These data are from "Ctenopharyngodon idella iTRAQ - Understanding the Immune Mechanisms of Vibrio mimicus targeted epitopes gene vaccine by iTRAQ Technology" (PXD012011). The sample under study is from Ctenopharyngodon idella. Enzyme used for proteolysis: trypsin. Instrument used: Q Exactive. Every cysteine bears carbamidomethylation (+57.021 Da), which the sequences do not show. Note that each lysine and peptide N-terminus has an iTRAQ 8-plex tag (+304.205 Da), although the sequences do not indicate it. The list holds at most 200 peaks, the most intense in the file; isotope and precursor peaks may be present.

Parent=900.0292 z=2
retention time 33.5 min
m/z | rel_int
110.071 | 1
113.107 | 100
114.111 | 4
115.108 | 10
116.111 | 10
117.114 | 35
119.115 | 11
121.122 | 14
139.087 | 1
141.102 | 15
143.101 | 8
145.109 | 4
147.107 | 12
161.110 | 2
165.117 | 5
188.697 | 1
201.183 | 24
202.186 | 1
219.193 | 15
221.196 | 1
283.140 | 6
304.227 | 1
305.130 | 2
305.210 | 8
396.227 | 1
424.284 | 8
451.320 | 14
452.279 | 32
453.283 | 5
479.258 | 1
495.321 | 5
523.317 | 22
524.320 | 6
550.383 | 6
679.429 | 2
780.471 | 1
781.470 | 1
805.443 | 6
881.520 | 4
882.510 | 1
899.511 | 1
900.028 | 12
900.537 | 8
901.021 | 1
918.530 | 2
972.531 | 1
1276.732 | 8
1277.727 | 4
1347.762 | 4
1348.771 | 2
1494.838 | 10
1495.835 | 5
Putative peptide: FAPANITTEVK - 99%
Modifications: only the fixed ones
Formula: C68[13C]14H135N19[15N]2O23
Precursor mass error: -0.6 ppm
Cleavages seen: 8 of 10
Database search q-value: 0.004
Source protein: Elongation factor 1-alpha (EF-1a, F8QMS8)
Organism: Ctenopharyngodon idella
Measured neutral mass: 1798.044 Da
Peptide ends: one end was not made by the enzyme
Peak annotations: 451.320 (y1) | 550.383 (y2) | 679.429 (y3) | 780.471 (y4) | 881.520 (y5) | 1276.732 (y9) | 1347.762 (y10) | 452.279 (b1) | 523.317 (b2) | 805.443 (b5) | 918.530 (b6) | 424.284 (a1) | 495.321 (a2) | 900.028 (parent++) | 283.140 (internal-PAN) | 305.210 (cleaved tag) | 113.107 (reporter) | 114.111 (reporter) | 115.108 (reporter) | 116.111 (reporter) | 117.114 (reporter) | 119.115 (reporter) | 121.122 (reporter) | 453.283 (b1 isotope) | 524.320 (b2 isotope) | 781.470 (y4 isotope) | 900.537 (parent++ isotope) | 1277.727 (y9 isotope) | 1348.771 (y10 isotope)